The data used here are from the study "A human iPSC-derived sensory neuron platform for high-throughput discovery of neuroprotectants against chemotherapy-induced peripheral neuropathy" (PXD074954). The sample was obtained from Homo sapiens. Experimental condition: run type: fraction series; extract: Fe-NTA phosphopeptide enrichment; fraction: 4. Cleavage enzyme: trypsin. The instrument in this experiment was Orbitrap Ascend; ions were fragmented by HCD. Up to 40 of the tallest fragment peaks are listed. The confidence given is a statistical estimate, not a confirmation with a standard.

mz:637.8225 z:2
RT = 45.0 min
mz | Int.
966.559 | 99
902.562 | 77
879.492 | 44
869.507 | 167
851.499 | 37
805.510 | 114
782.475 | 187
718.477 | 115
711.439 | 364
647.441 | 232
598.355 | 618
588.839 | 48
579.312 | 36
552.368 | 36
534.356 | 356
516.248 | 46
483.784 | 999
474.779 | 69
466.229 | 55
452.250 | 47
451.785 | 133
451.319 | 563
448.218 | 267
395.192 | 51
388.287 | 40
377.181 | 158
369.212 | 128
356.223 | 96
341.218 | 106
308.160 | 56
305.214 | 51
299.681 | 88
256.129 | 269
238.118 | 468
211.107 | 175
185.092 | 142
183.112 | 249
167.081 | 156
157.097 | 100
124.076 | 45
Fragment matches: 451.319 -> y1 +K(+304.21); 598.355 -> y2 +M(+15.99); 711.439 -> y3 +L; 782.475 -> y4 +A; 869.507 -> y5 +S; 966.559 -> y6 +P; 483.784 -> y6^2; 534.356 -> y2-CH4SO; 647.441 -> y3-CH4SO; 718.477 -> y4-CH4SO; 805.510 -> y5-CH4SO; 851.499 -> y5-H2O; 902.562 -> y6-CH4SO; 451.785 -> y6-CH4SO^2; 474.779 -> y6-H2O^2; 211.107 -> b2-H3PO4; 308.160 -> b3-H3PO4; 395.192 -> b4-H3PO4; 466.229 -> b5-H3PO4; 579.312 -> b6-H3PO4; 588.839 -> precursor-H3PO4^2; 157.097 -> int. PS-CO; 167.081 -> int. PS-H2O; 185.092 -> int. PS; 238.118 -> int. PSA-H2O; 256.129 -> int. PSA; 369.212 -> int. PSAL; 516.248 -> int. PSALM(+15.99); 305.214 -> cleaved tag
Peptide: (+42.01)-S(+79.97)VPSALM(+15.99)K(+304.21)
Estimated probability: 99%
Error: -0.7 ppm
Matched intensity: 83%
Organism: Homo sapiens
Neutral mass: 1273.630 Da